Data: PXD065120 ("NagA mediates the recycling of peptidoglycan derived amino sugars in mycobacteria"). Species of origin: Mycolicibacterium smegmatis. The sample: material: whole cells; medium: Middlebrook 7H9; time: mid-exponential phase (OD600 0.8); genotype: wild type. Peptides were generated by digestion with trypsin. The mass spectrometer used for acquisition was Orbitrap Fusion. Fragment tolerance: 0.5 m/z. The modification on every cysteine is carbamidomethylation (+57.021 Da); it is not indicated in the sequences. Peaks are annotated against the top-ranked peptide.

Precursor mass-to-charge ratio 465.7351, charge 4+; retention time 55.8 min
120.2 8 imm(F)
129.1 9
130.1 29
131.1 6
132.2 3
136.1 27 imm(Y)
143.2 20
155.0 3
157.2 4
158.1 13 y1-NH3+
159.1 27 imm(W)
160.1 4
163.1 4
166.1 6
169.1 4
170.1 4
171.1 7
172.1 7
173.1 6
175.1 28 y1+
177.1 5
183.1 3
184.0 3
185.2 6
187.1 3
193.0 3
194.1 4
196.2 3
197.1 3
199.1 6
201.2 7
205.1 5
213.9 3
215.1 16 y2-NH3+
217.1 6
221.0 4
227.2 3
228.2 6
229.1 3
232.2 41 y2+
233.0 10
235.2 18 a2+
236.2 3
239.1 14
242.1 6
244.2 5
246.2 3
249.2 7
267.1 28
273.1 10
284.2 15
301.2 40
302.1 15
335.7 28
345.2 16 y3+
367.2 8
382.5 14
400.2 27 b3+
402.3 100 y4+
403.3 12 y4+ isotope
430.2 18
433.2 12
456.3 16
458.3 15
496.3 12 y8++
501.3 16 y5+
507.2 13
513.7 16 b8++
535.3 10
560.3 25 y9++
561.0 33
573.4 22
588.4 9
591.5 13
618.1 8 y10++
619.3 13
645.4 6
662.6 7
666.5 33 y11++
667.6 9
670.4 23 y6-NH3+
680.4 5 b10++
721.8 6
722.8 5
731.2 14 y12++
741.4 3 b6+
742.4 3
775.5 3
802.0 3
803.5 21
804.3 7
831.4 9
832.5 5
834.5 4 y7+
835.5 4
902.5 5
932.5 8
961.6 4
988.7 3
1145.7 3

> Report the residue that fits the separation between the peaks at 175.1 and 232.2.
Gap 57.1: glycine (G), residue mass 57.0.

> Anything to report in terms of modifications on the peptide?
No, none.

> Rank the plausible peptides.
VYHEPDERFWVGIGR
Confidence: almost certain, 99%
Could also be: n/a

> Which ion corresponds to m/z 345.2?
m/z 345.2 = y3+; the last 3 residues (IGR), charge 1+.

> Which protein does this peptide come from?
Protease 2 (MSMEG_5839, A0R4H9), residues 231 to 245.

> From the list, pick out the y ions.
y1, y2, y3, y4, y5, y7, y8, y9, y10, y11 and y12.